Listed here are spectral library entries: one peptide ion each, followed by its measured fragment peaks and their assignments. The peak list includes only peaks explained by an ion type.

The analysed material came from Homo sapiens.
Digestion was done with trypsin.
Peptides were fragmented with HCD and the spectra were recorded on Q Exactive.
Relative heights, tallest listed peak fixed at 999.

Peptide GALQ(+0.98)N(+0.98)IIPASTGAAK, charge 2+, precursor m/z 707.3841
129.102	538	y1-H2O
130.086	155	y1-NH3
147.113	266	y1
201.123	202	y2-NH3
242.150	235	b3
358.161	202	int LQ(+0.98)N(+0.98)
486.219	132	b5
534.296	110	y6
599.303	129	b6
702.378	999	y8
815.469	266	y9
928.550	97	y10
1043.582	129	y11
Certainty: strong, 95%